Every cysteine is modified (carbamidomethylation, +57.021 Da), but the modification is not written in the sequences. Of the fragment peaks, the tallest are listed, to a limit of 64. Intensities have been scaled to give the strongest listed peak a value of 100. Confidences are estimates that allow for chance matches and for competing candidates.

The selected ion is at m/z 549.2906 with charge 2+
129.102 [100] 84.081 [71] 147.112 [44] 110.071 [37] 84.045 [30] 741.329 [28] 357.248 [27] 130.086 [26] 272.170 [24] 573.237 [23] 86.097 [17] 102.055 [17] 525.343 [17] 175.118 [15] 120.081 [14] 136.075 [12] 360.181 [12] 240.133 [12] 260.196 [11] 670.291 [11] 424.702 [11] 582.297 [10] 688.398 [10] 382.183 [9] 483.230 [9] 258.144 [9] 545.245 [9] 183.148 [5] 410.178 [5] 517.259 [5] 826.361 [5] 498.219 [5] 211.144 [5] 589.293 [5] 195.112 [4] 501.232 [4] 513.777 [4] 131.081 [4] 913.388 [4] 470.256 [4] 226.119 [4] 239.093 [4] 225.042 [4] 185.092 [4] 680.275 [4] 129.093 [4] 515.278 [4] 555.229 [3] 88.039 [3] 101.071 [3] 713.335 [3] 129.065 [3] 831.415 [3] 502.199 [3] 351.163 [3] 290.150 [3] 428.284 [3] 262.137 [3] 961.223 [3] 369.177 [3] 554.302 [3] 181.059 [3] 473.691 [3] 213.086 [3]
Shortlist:
#1 ASGGHYPAPLK (near certain)
Modified residues: none
Elemental formula: C50H76N14O14
Calculated monoisotopic mass: 1096.5665 Da
Error: +0.1 ppm
Protein match: enoyl-CoA hydratase (MEDL_21747, A0A8S3RDS9)
Species: Mytilus edulis
Measured neutral mass: 1096.567 Da
Stretches of unproven order: G3-H5
Assigned peaks:
129.102 [100][y1-H2O] 84.081 [71][K-NH3 immonium] 147.112 [44][y1] 110.071 [37][H immonium] 84.045 [30][?] 741.329 [28][b8] 357.248 [27][y3] 130.086 [26][y1-NH3] 272.170 [24][?] 573.237 [23][b6] 86.097 [17][L/I immonium] 102.055 [17][?] 525.343 [17][y5] 175.118 [15][?] 120.081 [14][?] 136.075 [12][Y immonium] 360.181 [12][?] 240.133 [12][?] 260.196 [11][y2] 670.291 [11][b7] 424.702 [11][?] 582.297 [10][?] 688.398 [10][y6] 382.183 [9][a5] 483.230 [9][?] 258.144 [9][?] 545.245 [9][a6] 183.148 [5][?] 410.178 [5][b5] 517.259 [5][?] 826.361 [5][?] 498.219 [5][?] 211.144 [5][?] 589.293 [5][?] 195.112 [4][?] 501.232 [4][?] 513.777 [4][y10++] 131.081 [4][a2] 913.388 [4][?] 470.256 [4][y9++] 226.119 [4][?] 239.093 [4][?] 225.042 [4][?] 185.092 [4][?] 680.275 [4][?] 129.093 [4][?] 515.278 [4][?] 555.229 [3][b6-H2O] 88.039 [3][?] 101.071 [3][?] 713.335 [3][a8] 129.065 [3][?] 831.415 [3][?] 502.199 [3][?] 351.163 [3][?] 290.150 [3][?] 428.284 [3][y4] 262.137 [3][?] 961.223 [3][?] 369.177 [3][?] 554.302 [3][?] 181.059 [3][?] 473.691 [3][?] 213.086 [3][?]

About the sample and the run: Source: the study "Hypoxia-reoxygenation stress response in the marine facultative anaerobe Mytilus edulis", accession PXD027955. Sample organism: Mytilus edulis. Experimental condition: material: digestive gland mitochondria; extract: phosphoprotein enrichment; treatment: hypoxia-reoxygenation (10 min anoxia, 15 min reoxygenation). Digestion enzyme: trypsin. The mass spectrometer was Q Exactive.